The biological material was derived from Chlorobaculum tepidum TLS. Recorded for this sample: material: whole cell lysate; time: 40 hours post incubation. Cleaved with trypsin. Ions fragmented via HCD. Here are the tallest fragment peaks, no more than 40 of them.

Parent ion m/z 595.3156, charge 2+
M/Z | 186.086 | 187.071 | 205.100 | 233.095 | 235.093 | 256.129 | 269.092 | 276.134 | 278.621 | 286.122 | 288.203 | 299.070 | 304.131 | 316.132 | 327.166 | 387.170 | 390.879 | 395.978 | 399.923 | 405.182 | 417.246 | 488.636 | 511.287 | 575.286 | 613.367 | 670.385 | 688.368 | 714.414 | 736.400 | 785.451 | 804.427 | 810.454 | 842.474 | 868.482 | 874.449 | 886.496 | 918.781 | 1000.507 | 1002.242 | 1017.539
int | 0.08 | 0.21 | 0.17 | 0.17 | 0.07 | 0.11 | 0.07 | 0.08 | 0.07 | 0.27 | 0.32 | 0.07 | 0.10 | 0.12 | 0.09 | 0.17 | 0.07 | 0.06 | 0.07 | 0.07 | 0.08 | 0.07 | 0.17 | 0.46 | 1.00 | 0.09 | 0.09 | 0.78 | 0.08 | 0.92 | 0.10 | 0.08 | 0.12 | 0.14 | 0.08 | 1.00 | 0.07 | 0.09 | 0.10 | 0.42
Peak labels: y2 +LR (288.203) | y3 +E (417.246) | y5 +PV (613.367) | y6 +T (714.414) | y7 +A (785.451) | y8 +T (886.496) | y9 +M (1017.539) | b3 +ATM (304.131) | b4 +T (405.182) | y8-H2O (868.482) | y9-NH3 (1000.507) | b3-H2O (286.122) | b4-H2O (387.170) | a3 (276.134) | internal-TM-CO (205.100) | internal-TM (233.095)
Possible identities:
  ATMTATPVELR (99%)
PTMs: none | Molecular formula: C50H88N14O17S | From protein: Outer membrane lipoprotein BamD-like domain-containing protein (CT0017, Q8KGF1) | Position in protein: 108-118 | Taxon: Chlorobaculum tepidum | Measured neutral mass: 1188.617 Da | Order not fixed by the main ion series: A1-T2, P7-V8, L10-R11